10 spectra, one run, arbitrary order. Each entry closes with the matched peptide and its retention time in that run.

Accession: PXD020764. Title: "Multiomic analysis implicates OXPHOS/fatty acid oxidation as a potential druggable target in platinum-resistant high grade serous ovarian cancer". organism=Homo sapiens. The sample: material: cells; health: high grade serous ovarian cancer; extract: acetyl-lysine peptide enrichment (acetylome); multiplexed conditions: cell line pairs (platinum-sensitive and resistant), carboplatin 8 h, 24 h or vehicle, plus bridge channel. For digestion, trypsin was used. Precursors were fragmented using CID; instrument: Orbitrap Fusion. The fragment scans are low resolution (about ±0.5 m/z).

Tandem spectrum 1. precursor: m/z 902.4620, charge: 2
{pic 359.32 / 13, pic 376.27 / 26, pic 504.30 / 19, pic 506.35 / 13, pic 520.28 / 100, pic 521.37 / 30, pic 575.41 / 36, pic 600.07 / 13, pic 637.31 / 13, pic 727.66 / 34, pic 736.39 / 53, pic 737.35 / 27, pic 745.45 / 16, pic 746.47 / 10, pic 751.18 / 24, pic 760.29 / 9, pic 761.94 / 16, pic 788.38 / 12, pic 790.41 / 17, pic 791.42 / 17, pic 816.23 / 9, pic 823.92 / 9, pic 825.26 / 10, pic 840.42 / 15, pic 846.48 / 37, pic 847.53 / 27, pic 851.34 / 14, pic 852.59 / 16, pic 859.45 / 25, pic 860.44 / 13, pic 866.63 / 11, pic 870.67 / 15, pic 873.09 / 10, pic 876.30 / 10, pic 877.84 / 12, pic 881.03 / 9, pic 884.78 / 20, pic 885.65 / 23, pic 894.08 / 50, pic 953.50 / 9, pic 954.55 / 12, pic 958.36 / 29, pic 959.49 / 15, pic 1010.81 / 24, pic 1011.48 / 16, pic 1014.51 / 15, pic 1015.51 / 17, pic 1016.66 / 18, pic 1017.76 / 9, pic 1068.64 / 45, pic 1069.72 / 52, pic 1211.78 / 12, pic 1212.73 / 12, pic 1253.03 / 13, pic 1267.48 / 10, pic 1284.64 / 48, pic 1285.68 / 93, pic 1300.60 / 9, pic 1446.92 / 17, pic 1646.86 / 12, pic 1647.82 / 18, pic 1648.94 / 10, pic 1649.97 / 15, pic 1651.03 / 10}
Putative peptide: [TMT6plex]-EFNK[Acetyl]YDTDGSK[TMT6plex] - almost certain, 99%
Assigned peaks: y1 = 376.27; y3 = 520.28; y5 = 736.39; y6 = 851.34; y7 = 1014.51; b2 = 506.35; b4 = 790.41; b5 = 953.50; b6 = 1068.64; b8 = 1284.64; b8-NH3 = 1267.48; b1 or y1-NH3 = 359.32; y3 iso1 = 521.37; y5 iso1 = 737.35
tR = 44.3 min

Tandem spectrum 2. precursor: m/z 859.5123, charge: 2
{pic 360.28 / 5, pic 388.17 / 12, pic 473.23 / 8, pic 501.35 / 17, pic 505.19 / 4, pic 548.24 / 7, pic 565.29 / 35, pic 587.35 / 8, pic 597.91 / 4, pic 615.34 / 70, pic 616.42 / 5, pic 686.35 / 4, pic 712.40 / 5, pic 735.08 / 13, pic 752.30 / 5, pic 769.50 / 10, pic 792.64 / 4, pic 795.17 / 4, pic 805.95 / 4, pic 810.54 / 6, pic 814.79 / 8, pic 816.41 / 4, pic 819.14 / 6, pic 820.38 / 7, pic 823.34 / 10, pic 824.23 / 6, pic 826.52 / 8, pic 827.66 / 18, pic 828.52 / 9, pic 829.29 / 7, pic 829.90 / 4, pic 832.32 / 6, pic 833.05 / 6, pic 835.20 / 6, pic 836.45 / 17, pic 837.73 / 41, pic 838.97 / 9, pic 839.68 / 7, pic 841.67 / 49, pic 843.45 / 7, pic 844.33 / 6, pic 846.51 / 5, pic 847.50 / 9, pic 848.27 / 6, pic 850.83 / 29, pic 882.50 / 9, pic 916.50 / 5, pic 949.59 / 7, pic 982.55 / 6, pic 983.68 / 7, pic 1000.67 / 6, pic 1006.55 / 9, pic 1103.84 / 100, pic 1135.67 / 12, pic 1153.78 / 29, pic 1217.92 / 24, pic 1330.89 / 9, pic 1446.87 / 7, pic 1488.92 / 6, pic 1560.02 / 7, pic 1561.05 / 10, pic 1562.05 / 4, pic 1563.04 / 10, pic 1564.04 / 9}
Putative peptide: [TMT6plex]-GTLNPGLTK[Acetyl]PPVPR - almost certain, 99%
Assigned peaks: y5 = 565.29; y7 = 836.45; y8 = 949.59; y9 = 1006.55; y10 = 1103.84; y12 = 1330.89; b2 = 388.17; b3 = 501.35; b4 = 615.34; b5 = 712.40; b6 = 769.50; b7 = 882.50; b8 = 983.68; b9 = 1153.78; b12 = 1446.87; y5-NH3 = 548.24; b6-NH3 = 752.30; b9-H2O = 1135.67; a2 = 360.28; a3 = 473.23; a4 = 587.35; b4 iso1 = 616.42
tR = 72.5 min

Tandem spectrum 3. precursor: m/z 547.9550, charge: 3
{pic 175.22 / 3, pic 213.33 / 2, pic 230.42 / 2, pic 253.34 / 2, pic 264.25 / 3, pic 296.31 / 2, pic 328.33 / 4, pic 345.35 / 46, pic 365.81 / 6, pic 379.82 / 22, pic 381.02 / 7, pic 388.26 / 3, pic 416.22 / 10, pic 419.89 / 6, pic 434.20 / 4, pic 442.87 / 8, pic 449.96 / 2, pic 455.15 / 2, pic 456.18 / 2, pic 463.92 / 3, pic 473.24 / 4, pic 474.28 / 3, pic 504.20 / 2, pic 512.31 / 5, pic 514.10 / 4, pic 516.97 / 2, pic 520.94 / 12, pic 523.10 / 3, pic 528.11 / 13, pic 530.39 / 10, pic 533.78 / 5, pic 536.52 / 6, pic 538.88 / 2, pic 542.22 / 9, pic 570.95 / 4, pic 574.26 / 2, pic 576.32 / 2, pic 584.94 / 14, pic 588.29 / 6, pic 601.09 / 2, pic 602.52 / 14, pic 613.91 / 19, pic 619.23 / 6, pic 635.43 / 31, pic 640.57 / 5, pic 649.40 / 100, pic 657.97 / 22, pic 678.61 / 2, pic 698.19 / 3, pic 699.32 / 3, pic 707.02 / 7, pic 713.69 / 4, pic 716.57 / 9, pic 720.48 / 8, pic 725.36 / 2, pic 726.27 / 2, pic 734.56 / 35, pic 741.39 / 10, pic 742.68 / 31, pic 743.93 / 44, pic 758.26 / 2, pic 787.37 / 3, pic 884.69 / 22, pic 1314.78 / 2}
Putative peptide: [TMT6plex]-GEGERPAQNEK[Acetyl]R - almost certain, 99%
Assigned peaks: y1 = 175.22; y2 = 345.35; y5 = 716.57; y7 = 884.69; y7++ = 442.87; y8++ = 520.94; y10++ = 613.91; b2 = 416.22; b4 = 602.52; b5++ = 379.82; b7++ = 463.92; b8++ = 528.11; b9++ = 584.94; b10++ = 649.40; b11++ = 734.56; y2-NH3 = 328.33; b10-H2O++ = 640.57; prec-H2O+++ = 542.22
tR = 5.7 min

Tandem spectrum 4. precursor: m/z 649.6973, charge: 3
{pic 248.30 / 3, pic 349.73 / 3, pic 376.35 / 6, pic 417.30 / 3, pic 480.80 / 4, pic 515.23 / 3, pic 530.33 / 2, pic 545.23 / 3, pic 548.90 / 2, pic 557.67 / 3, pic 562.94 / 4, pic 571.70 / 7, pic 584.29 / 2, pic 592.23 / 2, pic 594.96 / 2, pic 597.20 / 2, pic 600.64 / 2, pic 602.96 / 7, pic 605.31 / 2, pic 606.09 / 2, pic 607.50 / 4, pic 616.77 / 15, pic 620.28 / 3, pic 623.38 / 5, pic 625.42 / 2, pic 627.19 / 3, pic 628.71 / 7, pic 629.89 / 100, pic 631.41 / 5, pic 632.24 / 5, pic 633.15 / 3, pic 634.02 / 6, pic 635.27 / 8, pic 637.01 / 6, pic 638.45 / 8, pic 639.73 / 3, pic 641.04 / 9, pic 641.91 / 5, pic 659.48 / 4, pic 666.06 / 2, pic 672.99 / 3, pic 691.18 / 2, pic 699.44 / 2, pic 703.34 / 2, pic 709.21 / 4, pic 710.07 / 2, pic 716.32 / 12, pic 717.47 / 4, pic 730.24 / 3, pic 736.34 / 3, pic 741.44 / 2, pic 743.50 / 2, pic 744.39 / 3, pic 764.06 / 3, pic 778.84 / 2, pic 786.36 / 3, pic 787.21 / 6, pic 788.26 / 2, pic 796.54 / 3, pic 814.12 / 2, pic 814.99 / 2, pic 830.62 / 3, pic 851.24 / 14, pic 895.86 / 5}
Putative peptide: [TMT6plex]-TQSK[Acetyl]PFSIQELELR - almost certain, 98%
Assigned peaks: y3 = 417.30; y4 = 530.33; y10++ = 616.77; b4 = 716.32; b4 iso1 = 717.47
tR = 102.9 min

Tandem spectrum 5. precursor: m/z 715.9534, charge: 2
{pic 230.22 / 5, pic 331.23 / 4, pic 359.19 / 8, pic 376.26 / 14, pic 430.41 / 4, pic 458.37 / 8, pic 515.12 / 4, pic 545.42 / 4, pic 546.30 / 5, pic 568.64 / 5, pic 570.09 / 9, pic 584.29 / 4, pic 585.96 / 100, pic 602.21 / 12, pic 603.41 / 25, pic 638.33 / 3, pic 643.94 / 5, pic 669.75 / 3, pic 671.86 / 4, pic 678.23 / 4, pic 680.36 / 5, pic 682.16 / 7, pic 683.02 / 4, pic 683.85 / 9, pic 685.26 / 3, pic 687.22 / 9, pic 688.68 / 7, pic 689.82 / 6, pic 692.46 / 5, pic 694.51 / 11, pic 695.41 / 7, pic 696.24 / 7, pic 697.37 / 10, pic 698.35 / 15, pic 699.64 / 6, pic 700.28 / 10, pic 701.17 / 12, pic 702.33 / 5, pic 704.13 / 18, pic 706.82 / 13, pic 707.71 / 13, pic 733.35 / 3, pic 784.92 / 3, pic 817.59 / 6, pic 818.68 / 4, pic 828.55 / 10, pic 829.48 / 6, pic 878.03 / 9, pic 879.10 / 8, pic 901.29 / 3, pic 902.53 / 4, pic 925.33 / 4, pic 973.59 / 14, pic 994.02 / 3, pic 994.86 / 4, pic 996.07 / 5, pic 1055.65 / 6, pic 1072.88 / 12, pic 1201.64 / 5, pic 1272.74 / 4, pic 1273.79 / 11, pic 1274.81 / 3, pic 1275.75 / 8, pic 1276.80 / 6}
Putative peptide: [TMT6plex]-EVGSIIGK[Acetyl]K[TMT6plex] - almost certain, 99%
Assigned peaks: y1 = 376.26; y2 = 546.30; y3 = 603.41; y7 = 973.59; y8 = 1072.88; b1 = 359.19; b2 = 458.37; b4 = 602.21; b6 = 828.55; b4-H2O = 584.29; b5-H2O = 697.37; a1 = 331.23; a2 = 430.41; prec-H2O++ = 706.82
tR = 63.6 min

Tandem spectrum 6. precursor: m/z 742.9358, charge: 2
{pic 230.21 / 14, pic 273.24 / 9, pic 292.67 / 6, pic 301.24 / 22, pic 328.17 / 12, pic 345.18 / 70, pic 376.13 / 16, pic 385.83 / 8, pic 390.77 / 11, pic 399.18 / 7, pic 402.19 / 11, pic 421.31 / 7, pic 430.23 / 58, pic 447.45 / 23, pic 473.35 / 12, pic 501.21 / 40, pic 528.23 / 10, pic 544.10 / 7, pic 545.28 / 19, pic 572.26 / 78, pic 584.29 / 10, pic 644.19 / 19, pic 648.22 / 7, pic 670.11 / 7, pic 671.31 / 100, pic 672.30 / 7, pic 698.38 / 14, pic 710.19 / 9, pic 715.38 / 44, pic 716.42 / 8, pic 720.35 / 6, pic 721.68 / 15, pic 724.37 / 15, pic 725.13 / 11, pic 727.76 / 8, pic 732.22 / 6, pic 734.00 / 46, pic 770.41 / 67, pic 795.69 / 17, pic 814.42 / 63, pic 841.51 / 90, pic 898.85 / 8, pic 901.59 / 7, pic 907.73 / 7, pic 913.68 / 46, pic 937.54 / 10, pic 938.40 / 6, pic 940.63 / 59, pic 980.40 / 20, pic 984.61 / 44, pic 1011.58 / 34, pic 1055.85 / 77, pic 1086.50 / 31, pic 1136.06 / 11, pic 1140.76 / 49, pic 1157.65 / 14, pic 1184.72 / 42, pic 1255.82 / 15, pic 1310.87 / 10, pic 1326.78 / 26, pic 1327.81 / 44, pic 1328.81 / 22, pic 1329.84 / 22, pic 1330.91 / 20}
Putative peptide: [TMT6plex]-AEAAVVAVAEK[Acetyl]R - almost certain, 99%
Assigned peaks: y2 = 345.18; y4 = 545.28; y6 = 715.38; y7 = 814.42; y8 = 913.68; y9 = 984.61; y11 = 1184.72; b1 = 301.24; b2 = 430.23; b3 = 501.21; b4 = 572.26; b5 = 671.31; b6 = 770.41; b7 = 841.51; b8 = 940.63; b9 = 1011.58; b10 = 1140.76; b11 = 1310.87; y2-NH3 = 328.17; y6-NH3 = 698.38; a1 = 273.24; a2 = 402.19; a3 = 473.35; y4-NH3 or y10++ = 528.23; prec-H2O++ = 734.00; b5 iso1 = 672.30; y6 iso1 = 716.42
tR = 60.6 min

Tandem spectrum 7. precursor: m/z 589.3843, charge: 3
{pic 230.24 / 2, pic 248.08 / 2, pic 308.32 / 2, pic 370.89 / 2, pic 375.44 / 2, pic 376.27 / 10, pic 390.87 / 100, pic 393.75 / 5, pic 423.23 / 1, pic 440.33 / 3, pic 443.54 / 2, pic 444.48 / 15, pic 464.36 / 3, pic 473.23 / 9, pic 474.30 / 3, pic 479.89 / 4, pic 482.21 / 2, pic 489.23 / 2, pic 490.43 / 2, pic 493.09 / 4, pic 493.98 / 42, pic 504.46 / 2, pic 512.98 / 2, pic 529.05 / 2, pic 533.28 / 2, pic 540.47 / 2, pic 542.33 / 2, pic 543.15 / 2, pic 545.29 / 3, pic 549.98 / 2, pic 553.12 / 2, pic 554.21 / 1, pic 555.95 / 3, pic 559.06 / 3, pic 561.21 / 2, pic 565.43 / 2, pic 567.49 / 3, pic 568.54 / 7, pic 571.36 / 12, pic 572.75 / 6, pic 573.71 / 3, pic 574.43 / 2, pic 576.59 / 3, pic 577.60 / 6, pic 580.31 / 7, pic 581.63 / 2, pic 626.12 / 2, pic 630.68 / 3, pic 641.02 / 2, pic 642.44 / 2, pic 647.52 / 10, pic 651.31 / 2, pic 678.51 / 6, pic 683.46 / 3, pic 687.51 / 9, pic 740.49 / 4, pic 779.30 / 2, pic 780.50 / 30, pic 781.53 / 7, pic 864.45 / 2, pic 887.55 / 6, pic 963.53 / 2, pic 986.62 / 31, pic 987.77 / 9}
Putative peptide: [TMT6plex]-GILGK[Acetyl]FVPPIPK[TMT6plex] - almost certain, 99%
Assigned peaks: y1 = 376.27; y2 = 473.23; y4 = 683.46; y5 = 780.50; y5++ = 390.87; y6++ = 440.33; b6 = 887.55; b6++ = 444.48; b7 = 986.62; b7++ = 493.98; b10++ = 647.52; y2 iso1 = 474.30; y5 iso1 = 781.53; b7 iso1 = 987.77
tR = 140.9 min

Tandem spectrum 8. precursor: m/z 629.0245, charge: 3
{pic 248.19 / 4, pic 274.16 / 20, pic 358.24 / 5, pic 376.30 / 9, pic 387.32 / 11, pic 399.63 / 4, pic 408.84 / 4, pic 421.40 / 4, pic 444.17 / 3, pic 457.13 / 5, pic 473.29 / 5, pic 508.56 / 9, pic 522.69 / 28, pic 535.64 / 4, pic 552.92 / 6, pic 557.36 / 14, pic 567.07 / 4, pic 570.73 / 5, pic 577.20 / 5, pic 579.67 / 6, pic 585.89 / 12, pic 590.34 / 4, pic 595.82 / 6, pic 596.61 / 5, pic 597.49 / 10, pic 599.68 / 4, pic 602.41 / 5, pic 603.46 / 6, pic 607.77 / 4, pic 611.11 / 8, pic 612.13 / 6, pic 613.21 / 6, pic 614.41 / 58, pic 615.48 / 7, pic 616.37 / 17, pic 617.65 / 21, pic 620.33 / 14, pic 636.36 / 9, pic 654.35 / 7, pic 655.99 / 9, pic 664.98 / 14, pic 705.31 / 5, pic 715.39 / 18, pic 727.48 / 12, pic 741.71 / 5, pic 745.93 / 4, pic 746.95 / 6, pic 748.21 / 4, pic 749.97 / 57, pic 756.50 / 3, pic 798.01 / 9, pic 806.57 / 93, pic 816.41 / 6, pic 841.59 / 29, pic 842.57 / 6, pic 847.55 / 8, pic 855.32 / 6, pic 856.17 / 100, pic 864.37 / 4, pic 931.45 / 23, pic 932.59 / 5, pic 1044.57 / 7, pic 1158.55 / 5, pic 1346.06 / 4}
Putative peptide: [TMT6plex]-DVDGVTDINLGK[Acetyl]LVR - almost certain, 99%
Assigned peaks: y2 = 274.16; y3 = 387.32; y4 = 557.36; y5 = 614.41; y6 = 727.48; y7 = 841.59; y7++ = 421.40; y10++ = 585.89; b2 = 444.17; b4 = 616.37; b5 = 715.39; b6 = 816.41; b7 = 931.45; b8 = 1044.57; b8++ = 522.69; b9 = 1158.55; b10++ = 636.36; b11++ = 664.98; b12++ = 749.97; b13++ = 806.57; b14++ = 856.17; b11-H2O++ = 655.99; y5 iso1 = 615.48; y7 iso1 = 842.57; b7 iso1 = 932.59
tR = 110.2 min

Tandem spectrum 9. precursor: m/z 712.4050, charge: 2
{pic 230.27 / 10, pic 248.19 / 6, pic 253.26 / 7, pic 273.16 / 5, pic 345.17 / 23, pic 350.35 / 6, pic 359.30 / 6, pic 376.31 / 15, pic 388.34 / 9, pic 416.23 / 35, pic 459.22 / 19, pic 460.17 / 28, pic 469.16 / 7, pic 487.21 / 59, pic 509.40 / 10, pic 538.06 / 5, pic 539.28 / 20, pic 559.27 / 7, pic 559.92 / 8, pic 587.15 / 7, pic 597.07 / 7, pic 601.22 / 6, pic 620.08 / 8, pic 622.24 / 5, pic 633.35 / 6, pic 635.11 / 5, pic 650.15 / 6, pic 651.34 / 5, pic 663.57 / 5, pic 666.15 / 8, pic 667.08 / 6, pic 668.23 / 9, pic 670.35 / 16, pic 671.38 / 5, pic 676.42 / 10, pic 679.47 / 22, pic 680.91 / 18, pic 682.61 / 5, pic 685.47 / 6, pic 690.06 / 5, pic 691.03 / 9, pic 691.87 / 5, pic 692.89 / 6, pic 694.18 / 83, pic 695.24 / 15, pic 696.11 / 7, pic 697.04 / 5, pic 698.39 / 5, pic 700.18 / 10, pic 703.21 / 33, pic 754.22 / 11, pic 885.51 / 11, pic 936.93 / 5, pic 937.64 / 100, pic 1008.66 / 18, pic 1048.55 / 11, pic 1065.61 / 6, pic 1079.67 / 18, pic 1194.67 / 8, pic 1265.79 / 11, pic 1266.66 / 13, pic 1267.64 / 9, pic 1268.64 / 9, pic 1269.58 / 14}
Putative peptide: [TMT6plex]-DAAPK[Acetyl]MYK[TMT6plex] - almost certain, 99%
Assigned peaks: y1 = 376.31; y2 = 539.28; y3 = 670.35; y5 = 937.64; y6 = 1008.66; y7 = 1079.67; b1 = 345.17; b2 = 416.23; b3 = 487.21; b6 = 885.51; b7 = 1048.55; y1-NH3 = 359.30; a2 = 388.34; a3 = 459.22; prec-H2O++ = 703.21; y3 iso1 = 671.38
tR = 41.8 min

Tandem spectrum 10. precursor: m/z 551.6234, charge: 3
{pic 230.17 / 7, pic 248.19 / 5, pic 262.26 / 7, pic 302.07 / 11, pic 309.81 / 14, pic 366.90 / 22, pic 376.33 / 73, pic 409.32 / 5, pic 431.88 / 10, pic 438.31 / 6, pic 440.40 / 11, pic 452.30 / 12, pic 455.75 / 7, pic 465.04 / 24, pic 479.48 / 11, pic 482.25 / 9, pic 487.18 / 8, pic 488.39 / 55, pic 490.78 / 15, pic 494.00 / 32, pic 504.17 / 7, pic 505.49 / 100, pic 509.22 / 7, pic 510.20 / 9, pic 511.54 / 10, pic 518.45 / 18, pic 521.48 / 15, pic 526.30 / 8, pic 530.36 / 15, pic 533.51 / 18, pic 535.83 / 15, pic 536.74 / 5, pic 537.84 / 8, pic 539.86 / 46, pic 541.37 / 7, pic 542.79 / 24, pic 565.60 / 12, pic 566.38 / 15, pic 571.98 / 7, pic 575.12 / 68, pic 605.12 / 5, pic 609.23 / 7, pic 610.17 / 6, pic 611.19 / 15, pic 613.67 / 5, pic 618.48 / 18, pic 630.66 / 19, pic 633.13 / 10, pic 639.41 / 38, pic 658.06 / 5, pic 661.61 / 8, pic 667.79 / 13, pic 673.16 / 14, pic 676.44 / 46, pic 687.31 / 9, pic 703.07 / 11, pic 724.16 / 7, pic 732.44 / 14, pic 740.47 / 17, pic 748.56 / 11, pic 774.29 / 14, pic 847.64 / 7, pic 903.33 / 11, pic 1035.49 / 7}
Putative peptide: [Acetyl]-MQSNK[Acetyl]TFNLEK[TMT6plex] - almost certain, 99%
Assigned peaks: y1 = 376.33; y2 = 505.49; y3 = 618.48; y3++ = 309.81; y4 = 732.44; y4++ = 366.90; y5++ = 440.40; y6++ = 490.78; y8++ = 633.13; y9++ = 676.44; y10++ = 740.47; y10+++ = 494.00; b2 = 302.07; b5 = 673.16; b6 = 774.29; b8 = 1035.49; b8++ = 518.45; b9++ = 575.12; b10++ = 639.41; b7-H2O++ = 452.30
tR = 78.6 min